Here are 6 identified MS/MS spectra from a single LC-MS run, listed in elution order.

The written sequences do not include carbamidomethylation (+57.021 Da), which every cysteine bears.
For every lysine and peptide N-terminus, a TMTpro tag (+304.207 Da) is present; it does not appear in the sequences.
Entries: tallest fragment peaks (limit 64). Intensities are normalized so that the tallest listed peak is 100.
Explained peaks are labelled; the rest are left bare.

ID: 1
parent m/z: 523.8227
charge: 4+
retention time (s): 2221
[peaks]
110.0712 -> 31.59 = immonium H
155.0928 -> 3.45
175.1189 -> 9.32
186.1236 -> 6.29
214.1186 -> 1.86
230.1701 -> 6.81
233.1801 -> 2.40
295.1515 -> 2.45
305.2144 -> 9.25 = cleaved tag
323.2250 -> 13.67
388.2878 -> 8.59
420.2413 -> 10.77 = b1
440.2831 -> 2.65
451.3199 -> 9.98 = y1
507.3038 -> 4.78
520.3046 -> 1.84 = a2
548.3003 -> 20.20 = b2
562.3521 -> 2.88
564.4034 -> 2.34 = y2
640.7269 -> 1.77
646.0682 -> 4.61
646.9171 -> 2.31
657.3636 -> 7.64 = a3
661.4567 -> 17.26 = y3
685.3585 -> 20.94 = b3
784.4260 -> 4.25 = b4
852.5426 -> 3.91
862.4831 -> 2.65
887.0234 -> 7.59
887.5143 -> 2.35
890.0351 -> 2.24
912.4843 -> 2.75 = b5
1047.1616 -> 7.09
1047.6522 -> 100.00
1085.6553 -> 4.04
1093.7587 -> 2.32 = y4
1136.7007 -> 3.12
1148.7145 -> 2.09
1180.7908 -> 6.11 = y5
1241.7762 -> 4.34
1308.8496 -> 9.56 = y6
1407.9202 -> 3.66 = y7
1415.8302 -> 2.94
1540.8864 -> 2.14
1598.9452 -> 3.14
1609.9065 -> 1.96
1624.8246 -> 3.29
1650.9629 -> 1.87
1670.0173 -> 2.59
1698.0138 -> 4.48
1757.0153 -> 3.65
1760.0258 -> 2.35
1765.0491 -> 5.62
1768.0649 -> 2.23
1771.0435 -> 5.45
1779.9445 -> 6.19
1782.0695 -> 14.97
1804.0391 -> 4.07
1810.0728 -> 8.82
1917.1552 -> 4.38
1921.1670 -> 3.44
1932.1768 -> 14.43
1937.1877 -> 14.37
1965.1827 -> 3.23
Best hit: DQHVQSKPLK
P(correct): 0.99
Modifications: only the fixed ones
Error: -0.2 ppm
Precursor neutral mass: 2091.262 Da

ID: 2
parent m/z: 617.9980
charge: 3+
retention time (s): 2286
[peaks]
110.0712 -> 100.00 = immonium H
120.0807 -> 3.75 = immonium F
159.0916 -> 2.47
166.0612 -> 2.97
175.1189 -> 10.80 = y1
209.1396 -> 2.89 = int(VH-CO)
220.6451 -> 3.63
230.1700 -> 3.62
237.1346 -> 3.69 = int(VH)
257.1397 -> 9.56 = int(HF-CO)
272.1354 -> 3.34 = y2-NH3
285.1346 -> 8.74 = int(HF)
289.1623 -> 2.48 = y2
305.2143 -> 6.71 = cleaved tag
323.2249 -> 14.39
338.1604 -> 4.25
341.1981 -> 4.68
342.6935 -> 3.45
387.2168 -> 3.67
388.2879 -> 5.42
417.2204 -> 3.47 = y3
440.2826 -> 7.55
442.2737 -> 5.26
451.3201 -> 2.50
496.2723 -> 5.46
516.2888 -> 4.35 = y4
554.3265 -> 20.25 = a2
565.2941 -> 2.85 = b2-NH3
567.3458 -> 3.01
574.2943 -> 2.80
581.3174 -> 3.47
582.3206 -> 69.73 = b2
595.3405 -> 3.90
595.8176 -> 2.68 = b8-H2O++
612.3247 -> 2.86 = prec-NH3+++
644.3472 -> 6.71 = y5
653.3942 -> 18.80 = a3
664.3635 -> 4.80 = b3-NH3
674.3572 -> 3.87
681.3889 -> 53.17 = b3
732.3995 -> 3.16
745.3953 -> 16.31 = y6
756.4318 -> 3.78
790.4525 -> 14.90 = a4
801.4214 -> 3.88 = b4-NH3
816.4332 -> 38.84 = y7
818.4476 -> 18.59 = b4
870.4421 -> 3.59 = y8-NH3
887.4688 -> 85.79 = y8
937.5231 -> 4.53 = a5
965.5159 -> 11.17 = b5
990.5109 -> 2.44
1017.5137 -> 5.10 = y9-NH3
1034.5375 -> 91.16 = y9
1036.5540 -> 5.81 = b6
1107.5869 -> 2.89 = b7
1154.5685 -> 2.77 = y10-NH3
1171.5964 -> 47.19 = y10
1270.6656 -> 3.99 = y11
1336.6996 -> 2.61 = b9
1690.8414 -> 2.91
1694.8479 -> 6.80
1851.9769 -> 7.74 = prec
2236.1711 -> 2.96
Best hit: NYVHFAATQVQNR
P(correct): 0.99
Modifications: only the fixed ones
Error: +0.5 ppm
Precursor neutral mass: 1850.972 Da

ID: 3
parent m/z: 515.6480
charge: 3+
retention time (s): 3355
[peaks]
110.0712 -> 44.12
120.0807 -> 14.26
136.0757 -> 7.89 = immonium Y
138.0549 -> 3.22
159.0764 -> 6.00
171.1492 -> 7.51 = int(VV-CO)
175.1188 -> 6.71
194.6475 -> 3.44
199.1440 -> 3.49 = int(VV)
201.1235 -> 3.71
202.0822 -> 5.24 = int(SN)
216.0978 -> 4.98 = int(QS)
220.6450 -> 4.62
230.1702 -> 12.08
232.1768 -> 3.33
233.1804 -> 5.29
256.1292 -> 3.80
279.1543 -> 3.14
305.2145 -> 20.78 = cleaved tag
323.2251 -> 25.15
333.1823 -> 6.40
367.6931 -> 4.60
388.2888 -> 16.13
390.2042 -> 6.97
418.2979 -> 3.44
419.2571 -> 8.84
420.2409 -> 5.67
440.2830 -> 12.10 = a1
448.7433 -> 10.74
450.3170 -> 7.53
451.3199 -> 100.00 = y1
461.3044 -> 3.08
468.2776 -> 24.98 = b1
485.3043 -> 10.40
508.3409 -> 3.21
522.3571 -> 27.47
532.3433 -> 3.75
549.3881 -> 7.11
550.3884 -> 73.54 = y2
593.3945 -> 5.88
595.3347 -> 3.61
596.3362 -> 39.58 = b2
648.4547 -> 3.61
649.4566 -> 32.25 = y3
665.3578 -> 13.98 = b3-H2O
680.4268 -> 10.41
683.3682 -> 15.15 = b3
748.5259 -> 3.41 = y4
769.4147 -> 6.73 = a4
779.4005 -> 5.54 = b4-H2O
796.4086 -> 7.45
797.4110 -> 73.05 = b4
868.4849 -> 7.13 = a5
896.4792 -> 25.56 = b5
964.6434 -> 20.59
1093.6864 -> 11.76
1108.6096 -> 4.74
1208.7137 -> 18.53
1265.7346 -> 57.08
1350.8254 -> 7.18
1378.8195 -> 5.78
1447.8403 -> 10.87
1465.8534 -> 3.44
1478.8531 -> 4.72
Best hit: YQSNVVVK
P(correct): 0.99
Modifications: only the fixed ones
Error: +0.2 ppm
Precursor neutral mass: 1543.922 Da

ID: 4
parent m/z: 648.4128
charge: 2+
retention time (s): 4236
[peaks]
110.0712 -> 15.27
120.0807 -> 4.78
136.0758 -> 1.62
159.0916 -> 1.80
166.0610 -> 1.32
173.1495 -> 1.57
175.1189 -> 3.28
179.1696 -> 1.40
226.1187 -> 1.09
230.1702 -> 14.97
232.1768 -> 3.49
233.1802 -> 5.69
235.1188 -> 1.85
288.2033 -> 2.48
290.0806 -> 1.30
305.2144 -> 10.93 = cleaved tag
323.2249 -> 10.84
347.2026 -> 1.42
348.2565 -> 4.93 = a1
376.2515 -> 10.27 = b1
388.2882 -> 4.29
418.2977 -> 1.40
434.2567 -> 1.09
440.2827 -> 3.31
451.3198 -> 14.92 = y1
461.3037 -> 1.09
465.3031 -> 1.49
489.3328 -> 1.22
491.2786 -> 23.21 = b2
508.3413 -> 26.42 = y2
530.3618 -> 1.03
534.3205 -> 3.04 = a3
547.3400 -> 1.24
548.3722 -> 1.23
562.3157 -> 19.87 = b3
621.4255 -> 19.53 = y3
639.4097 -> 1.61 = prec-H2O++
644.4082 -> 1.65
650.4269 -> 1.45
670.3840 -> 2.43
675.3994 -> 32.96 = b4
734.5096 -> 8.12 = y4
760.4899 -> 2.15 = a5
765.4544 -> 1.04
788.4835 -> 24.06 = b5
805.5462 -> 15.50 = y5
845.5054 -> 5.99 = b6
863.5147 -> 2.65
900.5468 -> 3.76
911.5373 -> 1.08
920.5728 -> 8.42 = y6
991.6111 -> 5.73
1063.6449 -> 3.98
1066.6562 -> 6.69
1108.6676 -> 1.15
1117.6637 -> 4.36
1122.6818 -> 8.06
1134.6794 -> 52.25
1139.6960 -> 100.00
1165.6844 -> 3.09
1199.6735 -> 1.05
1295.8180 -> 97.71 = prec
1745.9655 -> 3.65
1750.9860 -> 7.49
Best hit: ADALLGK
P(correct): 0.90
Also possible: ADAIIGK (confidence 0.10)
Leucine and isoleucine cannot be told apart here.
Modifications: only the fixed ones
Error: +0.4 ppm
Precursor neutral mass: 1294.811 Da

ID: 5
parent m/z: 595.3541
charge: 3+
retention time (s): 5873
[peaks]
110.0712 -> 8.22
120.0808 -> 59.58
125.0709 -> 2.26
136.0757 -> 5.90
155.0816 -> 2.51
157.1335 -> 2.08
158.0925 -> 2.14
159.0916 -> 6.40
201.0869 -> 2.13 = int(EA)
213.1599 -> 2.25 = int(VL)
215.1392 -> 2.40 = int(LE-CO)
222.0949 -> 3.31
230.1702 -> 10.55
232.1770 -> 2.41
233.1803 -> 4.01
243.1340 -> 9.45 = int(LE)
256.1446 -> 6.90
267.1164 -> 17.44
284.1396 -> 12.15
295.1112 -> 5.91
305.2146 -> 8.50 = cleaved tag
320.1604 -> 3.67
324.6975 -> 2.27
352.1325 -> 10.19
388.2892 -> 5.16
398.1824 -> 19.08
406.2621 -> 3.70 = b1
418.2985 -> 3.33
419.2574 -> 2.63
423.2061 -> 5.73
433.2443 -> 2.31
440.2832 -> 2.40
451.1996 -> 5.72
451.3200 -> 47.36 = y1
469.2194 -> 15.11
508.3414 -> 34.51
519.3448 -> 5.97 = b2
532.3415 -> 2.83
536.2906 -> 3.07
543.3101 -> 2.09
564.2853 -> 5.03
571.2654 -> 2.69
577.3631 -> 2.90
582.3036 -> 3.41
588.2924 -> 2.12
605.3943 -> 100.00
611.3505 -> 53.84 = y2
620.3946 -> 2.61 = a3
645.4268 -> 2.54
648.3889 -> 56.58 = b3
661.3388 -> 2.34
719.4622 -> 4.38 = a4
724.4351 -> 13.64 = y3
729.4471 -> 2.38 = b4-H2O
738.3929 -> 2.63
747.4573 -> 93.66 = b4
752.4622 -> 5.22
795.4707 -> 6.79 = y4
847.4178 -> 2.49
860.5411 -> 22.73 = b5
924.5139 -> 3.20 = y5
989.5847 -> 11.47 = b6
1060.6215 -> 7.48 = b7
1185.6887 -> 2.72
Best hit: TLEVLEALCK
P(correct): 0.99
Modifications: only the fixed ones
Error: -0.3 ppm
Precursor neutral mass: 1783.040 Da

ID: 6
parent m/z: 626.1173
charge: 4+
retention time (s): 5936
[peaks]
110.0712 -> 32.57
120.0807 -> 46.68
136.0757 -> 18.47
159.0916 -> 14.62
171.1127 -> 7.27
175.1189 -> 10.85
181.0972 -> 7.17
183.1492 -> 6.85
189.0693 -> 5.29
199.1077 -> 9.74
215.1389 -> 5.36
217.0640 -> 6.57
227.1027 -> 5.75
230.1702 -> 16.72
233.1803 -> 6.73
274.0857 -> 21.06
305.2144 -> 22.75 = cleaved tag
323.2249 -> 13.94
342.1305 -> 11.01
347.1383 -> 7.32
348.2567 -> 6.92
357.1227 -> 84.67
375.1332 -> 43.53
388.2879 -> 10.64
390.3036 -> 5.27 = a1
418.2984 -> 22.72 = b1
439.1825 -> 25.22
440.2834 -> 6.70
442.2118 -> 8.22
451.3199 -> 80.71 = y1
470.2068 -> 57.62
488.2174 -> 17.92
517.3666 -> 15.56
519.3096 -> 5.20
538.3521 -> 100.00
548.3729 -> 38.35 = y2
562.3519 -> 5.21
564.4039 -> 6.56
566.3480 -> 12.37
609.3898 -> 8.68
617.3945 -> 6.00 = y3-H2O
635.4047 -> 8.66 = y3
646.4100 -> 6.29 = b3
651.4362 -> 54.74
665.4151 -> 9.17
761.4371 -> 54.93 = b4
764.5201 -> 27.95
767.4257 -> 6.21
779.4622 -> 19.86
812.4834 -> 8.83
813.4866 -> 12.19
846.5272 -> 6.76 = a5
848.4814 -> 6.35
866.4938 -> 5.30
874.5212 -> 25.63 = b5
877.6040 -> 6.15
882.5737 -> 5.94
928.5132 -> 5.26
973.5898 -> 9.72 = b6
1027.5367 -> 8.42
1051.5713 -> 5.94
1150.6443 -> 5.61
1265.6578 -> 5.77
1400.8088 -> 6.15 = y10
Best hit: LLDDLVQPPTITQQSPK
P(correct): 0.99
Modifications: only the fixed ones
Error: +0.1 ppm
Precursor neutral mass: 2500.440 Da

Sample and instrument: The sample comes from Rattus norvegicus. Recorded for this sample: material: hippocampus; time: young adult (8 weeks old at start); tmt mix: ethanol gavage and water gavage rats; fraction: 9. The proteins had been digested by trypsin. For these measurements the instrument was Q Exactive HF.